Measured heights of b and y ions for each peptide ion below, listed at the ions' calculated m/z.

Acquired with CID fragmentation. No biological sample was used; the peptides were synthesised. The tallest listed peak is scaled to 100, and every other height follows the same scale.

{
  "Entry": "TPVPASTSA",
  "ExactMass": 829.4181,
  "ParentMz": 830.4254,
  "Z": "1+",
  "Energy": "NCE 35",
  "x": [298.176, 365.167, 466.266, 533.257, 553.298, 632.325, 654.346, 729.378, 741.378],
  "int": [2, 2, 5, 100, 5, 12, 6, 1, 5],
  "label": ["b3", "y4", "b5", "y6", "b6", "y7", "b7", "y8", "b8"]
}

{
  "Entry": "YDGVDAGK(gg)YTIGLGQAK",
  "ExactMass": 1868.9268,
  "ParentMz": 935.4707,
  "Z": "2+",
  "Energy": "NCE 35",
  "x": [279.098, 336.119, 346.208, 403.230, 435.187, 460.709, 475.769, 516.314, 542.241, 550.214, 573.336, 592.765, 596.838, 621.251, 625.349, 649.307, 660.867, 677.817, 678.273, 686.420, 718.381, 734.359, 762.870, 767.915, 787.467, 796.426, 853.939, 862.418, 920.411, 950.531, 1083.474, 1184.522, 1192.668, 1249.690, 1297.606, 1320.727, 1354.627, 1435.754, 1467.711, 1524.733, 1591.844, 1652.792, 1723.829],
  "int": [2, 6, 3, 31, 5, 1, 1, 13, 2, 15, 100, 4, 3, 8, 5, 8, 8, 5, 4, 33, 17, 4, 3, 9, 78, 77, 12, 7, 38, 75, 29, 13, 22, 80, 45, 54, 8, 40, 24, 5, 2, 8, 3],
  "label": ["b2", "b3", "y3", "y4", "b4", "b8++", "y9++", "y5", "b9++", "b5", "y6", "b10++", "y10++", "b6", "y11++", "b11++", "y12++", "b12++", "b7", "y7", "y13++", "b13++", "b14++", "y14++", "y8", "y15++", "y16++", "b16++", "b8", "y9", "b9", "b10", "y10", "y11", "b11", "y12", "b12", "y13", "b13", "b14", "y15", "b15", "b16"]
}

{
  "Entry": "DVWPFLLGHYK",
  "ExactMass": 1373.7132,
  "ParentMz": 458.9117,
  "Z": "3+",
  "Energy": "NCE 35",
  "x": [215.103, 447.235, 487.777, 580.816],
  "int": [6, 1, 13, 100],
  "label": ["b2", "y3", "y8++", "y9++"]
}

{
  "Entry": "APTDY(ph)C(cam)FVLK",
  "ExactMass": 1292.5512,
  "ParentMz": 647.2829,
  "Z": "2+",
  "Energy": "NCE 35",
  "x": [260.197, 270.145, 359.265, 385.172, 506.334, 512.714, 563.238, 611.764, 628.201, 666.364, 788.232, 909.394, 935.300, 1024.421, 1034.369, 1125.469, 1147.453],
  "int": [10, 2, 4, 7, 3, 2, 50, 100, 5, 9, 1, 25, 5, 22, 13, 32, 9],
  "label": ["y2", "b3", "y3", "b4", "y4", "y7++", "y8++", "y9++", "b5", "y5", "b6", "y6", "b7", "y7", "b8", "y8", "b9"]
}

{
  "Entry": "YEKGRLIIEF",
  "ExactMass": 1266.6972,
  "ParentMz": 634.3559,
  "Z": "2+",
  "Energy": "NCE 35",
  "x": [293.113, 295.129, 374.211, 395.745, 408.213, 421.208, 424.255, 430.753, 478.230, 487.295, 488.303, 521.297, 551.816, 552.824, 747.415, 790.482, 847.504, 860.499, 973.583, 975.599, 1102.625, 1104.641],
  "int": [9, 4, 1, 2, 6, 1, 5, 8, 3, 33, 35, 3, 100, 24, 4, 10, 21, 24, 31, 13, 9, 1],
  "label": ["b2", "y2", "b6++", "y6++", "y3", "b3", "y7++", "b7++", "b4", "b8++", "y8++", "y4", "b9++", "y9++", "b6", "y6", "y7", "b7", "b8", "y8", "b9", "y9"]
}

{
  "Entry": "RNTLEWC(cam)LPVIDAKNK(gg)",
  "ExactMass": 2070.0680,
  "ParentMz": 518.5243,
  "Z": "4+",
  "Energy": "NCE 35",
  "x": [243.145, 261.156, 271.151, 287.669, 307.666, 333.526, 345.182, 371.221, 372.199, 375.199, 400.706, 401.725, 424.564, 451.259, 480.721, 485.283, 486.590, 499.785, 503.294, 529.605, 537.263, 556.327, 566.299, 567.299, 574.331, 585.790, 600.982, 604.314, 614.326, 635.324, 636.342, 638.996, 689.358, 691.866, 729.382, 749.380, 784.898, 793.903, 800.405, 802.442, 960.436, 1073.520],
  "int": [6, 2, 2, 5, 7, 10, 4, 6, 11, 1, 18, 4, 14, 2, 24, 16, 70, 100, 4, 7, 32, 38, 1, 1, 2, 2, 2, 1, 30, 3, 35, 3, 4, 5, 22, 1, 2, 21, 4, 2, 2, 1],
  "label": ["b4++", "y1", "b2", "y4++", "b5++", "y8+++", "y5++", "y9+++", "b3", "y2", "b6++", "y6++", "y10+++", "y7++", "b7++", "b4", "y11+++", "y8++", "y3", "y12+++", "b8++", "y9++", "b14+++", "y13+++", "y4", "b9++", "y14+++", "b15+++", "b5", "b10++", "y10++", "y15+++", "y5", "b11++", "y11++", "b12++", "b13++", "y12++", "b6", "y6", "b7", "b8"]
}

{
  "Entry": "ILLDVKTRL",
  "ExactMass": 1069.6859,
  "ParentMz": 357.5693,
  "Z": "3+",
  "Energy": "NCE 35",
  "x": [227.175, 308.711, 340.259, 341.729, 366.224, 389.251, 422.766, 455.286, 479.308],
  "int": [15, 100, 1, 2, 1, 3, 93, 21, 37],
  "label": ["b2", "y5++", "b3", "b6++", "y6++", "y3", "y7++", "b4", "y8++"]
}

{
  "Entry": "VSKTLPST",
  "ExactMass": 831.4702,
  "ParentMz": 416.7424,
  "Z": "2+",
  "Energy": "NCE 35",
  "x": [187.108, 207.098, 304.150, 313.697, 315.203, 357.213, 367.208, 518.282, 529.334, 626.387, 646.377, 713.419, 733.409],
  "int": [19, 7, 100, 7, 7, 11, 15, 4, 89, 11, 44, 33, 37],
  "label": ["b2", "y2", "y3", "b6++", "b3", "b7++", "y7++", "y5", "b5", "b6", "y6", "b7", "y7"]
}

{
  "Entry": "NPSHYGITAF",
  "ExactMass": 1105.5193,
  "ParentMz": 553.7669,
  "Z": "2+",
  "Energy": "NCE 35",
  "x": [166.086, 212.103, 237.123, 338.171, 385.185, 404.703, 436.194, 448.219, 451.255, 471.227, 496.745, 508.277, 599.257, 656.279, 671.340, 769.363, 808.399, 870.410, 895.431, 941.448],
  "int": [17, 2, 22, 21, 2, 2, 25, 16, 2, 100, 29, 4, 4, 6, 6, 57, 3, 33, 6, 39],
  "label": ["y1", "b2", "y2", "y3", "b7++", "y7++", "b4", "y8++", "y4", "b9++", "y9++", "y5", "b5", "b6", "y6", "b7", "y7", "b8", "y8", "b9"]
}

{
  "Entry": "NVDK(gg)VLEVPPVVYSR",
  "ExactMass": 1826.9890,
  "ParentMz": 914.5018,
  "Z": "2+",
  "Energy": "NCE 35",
  "x": [425.214, 524.283, 571.283, 623.351, 652.864, 670.352, 720.404, 750.433, 783.436, 783.930, 807.946, 817.457, 857.480, 1011.547, 1045.568, 1108.600, 1158.652, 1257.720, 1304.721, 1403.789],
  "int": [4, 5, 3, 1, 1, 9, 3, 4, 9, 4, 6, 100, 4, 60, 12, 2, 19, 5, 3, 3],
  "label": ["y3", "y4", "b4", "y5", "b11++", "b5", "y6", "y12++", "b6", "b13++", "y13++", "y7", "y14++", "b8", "y9", "b9", "y10", "y11", "b11", "b12"]
}